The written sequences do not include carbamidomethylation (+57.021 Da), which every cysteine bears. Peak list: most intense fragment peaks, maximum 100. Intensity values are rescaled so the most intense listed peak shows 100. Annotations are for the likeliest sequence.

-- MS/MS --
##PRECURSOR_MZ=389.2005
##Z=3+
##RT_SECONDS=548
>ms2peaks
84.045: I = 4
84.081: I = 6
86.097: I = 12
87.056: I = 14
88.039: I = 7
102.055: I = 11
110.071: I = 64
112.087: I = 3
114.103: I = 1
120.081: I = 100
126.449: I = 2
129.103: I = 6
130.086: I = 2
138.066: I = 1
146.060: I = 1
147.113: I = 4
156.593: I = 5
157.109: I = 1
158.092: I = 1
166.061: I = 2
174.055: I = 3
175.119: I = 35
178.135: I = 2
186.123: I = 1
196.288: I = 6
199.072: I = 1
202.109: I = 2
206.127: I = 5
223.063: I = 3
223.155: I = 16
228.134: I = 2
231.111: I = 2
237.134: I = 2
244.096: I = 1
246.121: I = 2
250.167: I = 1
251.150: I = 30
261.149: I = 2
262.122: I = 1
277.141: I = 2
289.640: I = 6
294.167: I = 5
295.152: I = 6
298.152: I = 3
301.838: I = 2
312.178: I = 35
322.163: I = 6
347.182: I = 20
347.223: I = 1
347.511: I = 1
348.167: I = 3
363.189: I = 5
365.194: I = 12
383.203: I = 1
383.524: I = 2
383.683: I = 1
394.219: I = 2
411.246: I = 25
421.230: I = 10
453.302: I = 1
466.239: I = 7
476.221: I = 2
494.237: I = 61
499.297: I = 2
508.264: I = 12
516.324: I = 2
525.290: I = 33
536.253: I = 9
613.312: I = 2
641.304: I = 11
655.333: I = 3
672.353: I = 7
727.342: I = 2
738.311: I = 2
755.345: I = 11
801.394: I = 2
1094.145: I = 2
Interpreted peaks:
175.12	y1
312.18	y2
156.59	y2^2
411.25	y3
206.13	y3^2
525.29	y4
672.35	y5
801.39	y6
251.15	b2
365.19	b3
494.24	b4
641.30	b5
755.35	b6
157.11	y1-18
158.09	y1-17
294.17	y2-18
295.15	y2-17
394.22	y3-17
508.26	y4-17
655.33	y5-17
347.18	b3-18
348.17	b3-17
476.22	b4-18
223.16	a2
466.24	a4
613.31	a5
383.52	precursor-17^3
228.13	internal-LN
237.13	internal-VH
84.05	Imm-E-18
86.10	Imm-L/I
87.06	Imm-N
102.06	Imm-E
110.07	Imm-H
112.09	Imm-R-17
120.08	Imm-F
Suggested sequence: HLNEFNVHR
Confidence in the match: confident
Mods: none
Molecular formula: C51H76N18O14
Error: +0.7 ppm
Backbone bonds with an ion: 7 of 8
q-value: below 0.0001
Species: Sordaria macrospora
Precursor neutral mass: 1164.580 Da

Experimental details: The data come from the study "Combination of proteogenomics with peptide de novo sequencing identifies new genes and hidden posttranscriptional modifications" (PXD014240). The biological source of the sample is Sordaria macrospora. Recorded for this sample: strain: R19027 (wild type); genotype: wild type; genome: PRJNA391581; material: mycelium; time: 7 days; medium: BMM liquid medium; method: trypsin digestion, pH 8. Protease: trypsin.